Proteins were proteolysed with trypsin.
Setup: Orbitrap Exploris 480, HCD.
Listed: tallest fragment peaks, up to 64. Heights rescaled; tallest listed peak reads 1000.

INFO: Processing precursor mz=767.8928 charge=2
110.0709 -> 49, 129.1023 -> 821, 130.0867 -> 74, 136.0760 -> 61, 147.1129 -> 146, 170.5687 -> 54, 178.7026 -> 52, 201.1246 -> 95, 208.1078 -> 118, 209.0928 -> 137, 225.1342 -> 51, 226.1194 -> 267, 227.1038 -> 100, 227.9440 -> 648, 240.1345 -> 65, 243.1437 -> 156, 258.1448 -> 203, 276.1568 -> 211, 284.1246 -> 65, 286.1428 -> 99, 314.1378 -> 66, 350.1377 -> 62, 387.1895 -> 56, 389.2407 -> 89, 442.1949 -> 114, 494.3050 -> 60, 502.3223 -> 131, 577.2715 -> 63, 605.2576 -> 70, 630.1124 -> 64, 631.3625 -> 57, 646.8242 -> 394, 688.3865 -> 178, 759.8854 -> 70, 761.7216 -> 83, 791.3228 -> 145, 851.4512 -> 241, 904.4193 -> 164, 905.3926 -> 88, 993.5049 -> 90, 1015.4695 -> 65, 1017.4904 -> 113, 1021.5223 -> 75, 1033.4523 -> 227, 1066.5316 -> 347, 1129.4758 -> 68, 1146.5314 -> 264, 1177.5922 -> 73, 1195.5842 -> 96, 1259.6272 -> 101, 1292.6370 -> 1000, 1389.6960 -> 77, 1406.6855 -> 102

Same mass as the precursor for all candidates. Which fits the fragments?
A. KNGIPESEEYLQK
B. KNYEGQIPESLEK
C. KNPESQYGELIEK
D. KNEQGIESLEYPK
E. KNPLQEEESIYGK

Option C, KNPESQYGELIEK. Count the b and y ions that match: 5 for A, 9 for B, 17 for C, 5 for D and 6 for E.

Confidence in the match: secure, 99%
Matched peaks:
- 1292.6370: y11
- 129.1023: y1-H2O
- 646.8242: y11^2
- 1066.5316: y9
- 226.1194: b2-NH3
- 1146.5314: b10
- 851.4512: y7
- 1033.4523: b9
- 276.1568: y2
- 258.1448: y2-H2O
- 688.3865: y6
- 904.4193: b8
- 243.1437: b2
- 147.1129: y1
- 209.0928: internal PE-H2O
- 502.3223: y4
- 442.1949: internal PESQ
- 1406.6855: y12
- 1259.6272: b11
- 227.1038: internal PE
- 1195.5842: y10
- 389.2407: y3
- 130.0867: y1-NH3
- 1177.5922: y10-H2O
- 605.2576: internal PESQY
- 350.1377: internal YGE
- 136.0760: immonium Y
- 631.3625: y5
- 225.1342: b2-H2O